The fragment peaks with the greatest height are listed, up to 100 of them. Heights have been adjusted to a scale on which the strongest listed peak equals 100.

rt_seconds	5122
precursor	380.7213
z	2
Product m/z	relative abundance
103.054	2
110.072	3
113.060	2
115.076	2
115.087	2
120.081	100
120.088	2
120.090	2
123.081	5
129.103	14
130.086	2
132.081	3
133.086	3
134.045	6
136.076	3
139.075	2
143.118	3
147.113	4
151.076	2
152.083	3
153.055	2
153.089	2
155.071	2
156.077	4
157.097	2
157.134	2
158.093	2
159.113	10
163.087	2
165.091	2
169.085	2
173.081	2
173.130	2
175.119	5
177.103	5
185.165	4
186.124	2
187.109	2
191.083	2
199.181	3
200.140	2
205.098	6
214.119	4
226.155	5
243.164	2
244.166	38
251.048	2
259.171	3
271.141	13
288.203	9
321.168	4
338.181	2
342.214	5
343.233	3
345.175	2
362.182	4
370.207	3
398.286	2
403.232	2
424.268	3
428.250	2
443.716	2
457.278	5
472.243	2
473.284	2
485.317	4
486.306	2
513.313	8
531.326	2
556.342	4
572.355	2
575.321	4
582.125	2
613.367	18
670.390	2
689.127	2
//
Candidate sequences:
1. FGVNVPK	0.99
PTMs: none
Formula: C36H57N9O9
Theoretical neutral mass: 759.4279 Da
Precursor error: +0.2 ppm
Backbone bonds with an ion: 6 of 6
Peak identities: 120.081 -> Imm-F, 244.166 -> y2, 613.367 -> y6, 129.103 -> y1-18, 271.141 -> internal GVN, 205.098 -> b2, 177.103 -> a2, 457.278 -> y4, 226.155 -> y2-18, 214.119 -> internal VN, 147.113 -> y1, 556.342 -> y5, 370.207 -> internal GVNV, 343.233 -> y3, 130.086 -> y1-17, 186.124 -> internal VN-28, 157.097 -> internal GV

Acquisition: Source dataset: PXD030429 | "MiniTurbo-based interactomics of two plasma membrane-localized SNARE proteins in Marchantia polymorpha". The sample was obtained from Marchantia polymorpha. The study sets up miniTurbo-based proximity biotin labelling in the liverwort Marchantia polymorpha, using the plasma membrane SNARE proteins MpSYP12A and MpSYP13B as baits. Streptavidin pulldowns are compared with a Myc co-immunoprecipitation approach to identify candidate interactors of each SNARE. Enzymatic digestion was performed using trypsin. Setup: Q Exactive, HCD.